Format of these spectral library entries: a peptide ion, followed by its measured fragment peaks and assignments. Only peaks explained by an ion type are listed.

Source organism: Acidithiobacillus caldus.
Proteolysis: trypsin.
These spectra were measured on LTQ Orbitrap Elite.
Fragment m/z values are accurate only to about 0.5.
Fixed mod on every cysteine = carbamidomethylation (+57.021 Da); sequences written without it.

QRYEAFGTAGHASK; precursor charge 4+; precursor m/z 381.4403
120.0 / 0.113 F immonium | 136.0 / 0.021 Y immonium | 147.0 / 0.021 y1 | 234.0 / 0.022 y2 | 285.6 / 0.146 y6^2+ | 289.1 / 0.144 b4^2+
292.7 / 0.195 y9^3+ | 324.6 / 0.335 b5^2+ | 364.6 / 1.000 y8^2+ | 438.2 / 0.750 y9^2+ | 473.7 / 0.363 y10^2+ | 560.3 / 0.292 b4-NH3
561.2 / 0.066 b4-NH3 iso1 | 577.2 / 0.105 b4 | 578.3 / 0.034 b4 iso1 | 631.3 / 0.236 b5-NH3 | 632.4 / 0.024 b5-NH3 iso1 | 648.3 / 0.303 b5
649.3 / 0.034 b5 iso1
Estimated probability: 99%

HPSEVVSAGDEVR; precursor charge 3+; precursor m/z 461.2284
175.1 / 0.034 y1 | 274.2 / 0.046 y2 | 288.1 / 0.031 y5^2+ | 304.2 / 0.034 b3-H2O | 323.7 / 0.091 y6^2+ | 325.2 / 0.215 b6^2+
367.2 / 0.519 y7^2+ | 368.7 / 0.219 b7^2+ | 395.2 / 1.000 b8-H2O^2+ | 404.2 / 0.262 b8^2+ | 423.9 / 0.196 b9-H2O^2+ | 432.7 / 0.232 b9^2+
455.3 / 0.132 precursor-H2O^3+ | 518.3 / 0.159 y4 | 550.3 / 0.212 b5 | 554.8 / 0.116 b11^2+ | 575.3 / 0.811 y5 | 576.3 / 0.086 y5 iso1
646.3 / 0.177 y6 | 649.4 / 0.338 b6 | 718.4 / 0.028 b7-H2O | 733.4 / 0.224 y7 | 736.4 / 0.056 b7 | 807.4 / 0.019 b8
1108.5 / 0.011 b11
Estimated probability: 99%

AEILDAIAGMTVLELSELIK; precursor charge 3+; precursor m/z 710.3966
260.1 / 0.093 y2 | 373.2 / 0.077 y3 | 410.2 / 0.075 b4-NH3 | 427.4 / 0.106 b4 | 484.3 / 0.169 y4-H2O or b10-H2O^2+ | 502.3 / 1.000 y4
503.3 / 0.137 y4 iso1 | 524.2 / 0.157 b5-H2O | 571.3 / 0.146 y5-H2O | 584.3 / 0.271 b12-H2O^2+ | 589.4 / 0.596 y5 | 590.3 / 0.175 y5 iso1
593.3 / 0.146 b12^2+ | 613.4 / 0.214 b6 | 685.4 / 0.109 y6-NH3 | 702.5 / 0.320 y6 | 726.4 / 0.427 b7 | 758.9 / 0.122 y14^2+
770.9 / 0.202 b15^2+ | 797.5 / 0.616 b8 | 798.5 / 0.344 b8 iso1 | 814.4 / 0.558 b16^2+ | 831.5 / 0.898 y7 | 832.5 / 0.340 y7 iso1
908.6 / 0.094 y17^2+ | 936.0 / 0.720 b18^2+ | 944.6 / 0.585 y8 | 945.6 / 0.360 y8 iso1 | 992.1 / 0.972 b19^2+ | 1185.7 / 0.092 b12
1257.7 / 0.066 y11-H2O | 1332.7 / 0.076 y12 | 1427.7 / 0.094 b14
Estimated probability: 99%